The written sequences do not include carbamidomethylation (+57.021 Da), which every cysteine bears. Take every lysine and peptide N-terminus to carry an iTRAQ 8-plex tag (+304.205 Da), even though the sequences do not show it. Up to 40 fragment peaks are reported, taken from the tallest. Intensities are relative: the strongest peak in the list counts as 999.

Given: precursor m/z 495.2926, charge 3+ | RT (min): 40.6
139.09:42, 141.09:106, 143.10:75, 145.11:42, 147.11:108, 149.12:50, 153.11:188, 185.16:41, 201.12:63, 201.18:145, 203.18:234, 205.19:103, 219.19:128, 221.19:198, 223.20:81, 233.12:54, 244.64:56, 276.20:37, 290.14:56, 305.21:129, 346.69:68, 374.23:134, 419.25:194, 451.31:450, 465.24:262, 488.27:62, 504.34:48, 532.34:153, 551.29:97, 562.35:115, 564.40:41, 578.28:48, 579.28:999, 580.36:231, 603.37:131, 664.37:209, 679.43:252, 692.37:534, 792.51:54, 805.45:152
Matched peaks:
ion	m/z
y1+	451.31
y2+	580.36
y3+	679.43
y4+	792.51
b1+	465.24
b2+	579.28
b3+	692.37
b4+	805.45
y2-H2O+	562.35
a2+	551.29
a3+	664.37
Likeliest peptide: CNLLVEK [0.99]
Modifications: only the fixed ones; Elemental formula: C51[13C]14H114N16[15N]2O18S; Monoisotopic mass: 1482.8690 Da; Intensity explained: 54%; Bond coverage: 6 of 6; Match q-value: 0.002; Stretches of unproven order: none

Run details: The specimen is from Sus scrofa domesticus. Experimental condition: run type: fraction series; strain: Duroc x Landrace x Large White crossbred; material: longissimus dorsi skeletal muscle; multiplexed diets: control (1.31% lysine), lysine deficiency (0.83% lysine), lysine rescue, pooled reference; fraction: 14. Protease: trypsin. Spectra were acquired by HCD fragmentation; the instrument was Orbitrap Fusion.